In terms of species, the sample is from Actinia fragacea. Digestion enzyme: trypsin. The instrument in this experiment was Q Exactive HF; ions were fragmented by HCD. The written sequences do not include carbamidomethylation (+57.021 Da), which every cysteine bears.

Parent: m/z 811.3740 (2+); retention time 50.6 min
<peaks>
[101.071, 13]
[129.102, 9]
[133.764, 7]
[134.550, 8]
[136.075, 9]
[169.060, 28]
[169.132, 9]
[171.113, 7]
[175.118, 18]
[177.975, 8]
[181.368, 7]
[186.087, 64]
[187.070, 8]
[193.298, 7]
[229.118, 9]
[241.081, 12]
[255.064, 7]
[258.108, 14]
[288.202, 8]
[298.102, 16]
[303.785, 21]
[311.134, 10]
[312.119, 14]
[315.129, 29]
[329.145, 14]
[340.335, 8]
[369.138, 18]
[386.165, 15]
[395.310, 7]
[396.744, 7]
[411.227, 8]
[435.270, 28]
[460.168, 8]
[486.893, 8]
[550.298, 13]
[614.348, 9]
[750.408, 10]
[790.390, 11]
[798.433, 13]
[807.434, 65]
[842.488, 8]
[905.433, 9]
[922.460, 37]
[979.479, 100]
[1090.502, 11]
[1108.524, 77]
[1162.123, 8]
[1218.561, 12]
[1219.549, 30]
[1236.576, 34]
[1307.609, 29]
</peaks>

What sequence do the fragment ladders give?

The precursor m/z of 811.3740 at charge 2+ translates to a neutral mass of 1620.733 Da.

y fragments, read from the C-terminus, starting with one water and one proton (19.018):
y1 175.118: +156.100 = R
y2 288.202: +113.084 = L/I
y3 435.270: +147.068 = F
y4 550.298: +115.028 = D
y6 750.408: +200.110 = a mass that would fit L/I + S, or T + V
y7 807.434: +57.026 = G
y8 922.460: +115.026 = perhaps D
y9 979.479: +57.019 = G
y10 1108.524: +129.045 = E
y11 1236.576: +128.052 = Q
y12 1307.609: +71.033 = A
Last y ion to whole peptide (MH+): 314.13 = a mass that would fit Q + W

b series, read from the N-terminus, starting from a proton (1.007):
b2 186.087: +185.080 = a mass that would fit A + N, or G + Q
b3 315.129: +129.042 = E
b4 386.165: +71.036 = A

These singly charged ions give only part of the sequence: {185.080}EAQEG{115.026}G{200.110}DFLR. Read L as L or I.

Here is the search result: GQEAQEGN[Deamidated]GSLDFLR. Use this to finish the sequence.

185.080 = GQ (calculated 185.080)
115.026 = N[Deamidated] (calculated 115.027)
200.110 = SL (calculated 200.116)
The peptide's calculated mass is 1620.738 Da.

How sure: secure
Annotation:
101.071	imm. Q
169.060	b2-NH3
175.118	y1
186.087	b2
187.070	int(EG)
229.118	int(LD)
258.108	int(QE)
288.202	y2
298.102	b3-NH3
311.134	int(QEA-H2O)
315.129	b3
329.145	int(QEA)
369.138	b4-NH3
386.165	b4
435.270	y3
550.298	y4
750.408	y6
807.434	y7
905.433	y8-NH3
922.460	y8
979.479	y9
1108.524	y10
1218.561	y11-H2O
1219.549	y11-NH3
1236.576	y11
1307.609	y12